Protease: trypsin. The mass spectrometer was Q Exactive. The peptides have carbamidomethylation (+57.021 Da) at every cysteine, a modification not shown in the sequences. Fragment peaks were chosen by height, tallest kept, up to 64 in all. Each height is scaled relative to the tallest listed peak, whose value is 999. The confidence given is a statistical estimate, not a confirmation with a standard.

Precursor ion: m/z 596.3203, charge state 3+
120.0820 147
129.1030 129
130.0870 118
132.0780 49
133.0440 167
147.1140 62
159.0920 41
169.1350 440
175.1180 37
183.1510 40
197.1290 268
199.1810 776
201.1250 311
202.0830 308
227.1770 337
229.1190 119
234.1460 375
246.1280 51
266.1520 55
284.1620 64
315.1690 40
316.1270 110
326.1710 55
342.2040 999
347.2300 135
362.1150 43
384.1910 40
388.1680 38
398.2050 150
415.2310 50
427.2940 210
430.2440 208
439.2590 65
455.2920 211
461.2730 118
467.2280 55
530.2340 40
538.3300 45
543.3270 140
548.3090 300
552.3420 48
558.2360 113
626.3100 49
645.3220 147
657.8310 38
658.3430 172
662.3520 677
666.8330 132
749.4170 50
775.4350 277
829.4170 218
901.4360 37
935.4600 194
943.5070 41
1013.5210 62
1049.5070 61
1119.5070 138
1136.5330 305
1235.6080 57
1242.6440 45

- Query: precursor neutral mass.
  The m/z less the proton mass (1.00728), all multiplied by 3, is 1785.939 Da.

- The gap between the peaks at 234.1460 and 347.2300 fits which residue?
  The gap equals 113.0840 and corresponds to leucine or isoleucine (L/I), which has a residue mass of 113.0841.

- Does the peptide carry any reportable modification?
  No modification to report.

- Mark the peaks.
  [(147.1140, "y1"), (234.1460, "y2"), (347.2300, "y3"), (461.2730, "y4"), (548.3090, "y5"), (662.3520, "y6"), (775.4350, "y7"), (935.4600, "y8"), (1049.5070, "y9"), (1136.5330, "y10"), (1235.6080, "y11"), (666.8330, "y12^2"), (227.1770, "b2"), (342.2040, "b3"), (455.2920, "b4"), (552.3420, "b5"), (129.1030, "y1-H2O"), (130.0870, "y1-NH3"), (645.3220, "y6-NH3"), (1119.5070, "y10-NH3"), (657.8310, "y12-H2O^2"), (199.1810, "a2"), (427.2940, "a4"), (169.1350, "internal PV-CO"), (197.1290, "internal PV"), (201.1250, "internal IS"), (202.0830, "internal SN"), (229.1190, "internal ID"), (266.1520, "internal PVS-H2O"), (284.1620, "internal PVS"), (315.1690, "internal LNS"), (316.1270, "internal NSN"), (326.1710, "internal DIP"), (362.1150, "internal SNC"), (388.1680, "internal NCL"), (398.2050, "internal PVSN"), (439.2590, "internal IDIP"), (558.2360, "internal PVSNC"), (133.0440, "immonium C(cam)")]

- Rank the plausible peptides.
  LIDIPVSNCLNSNISK (prob. 0.99)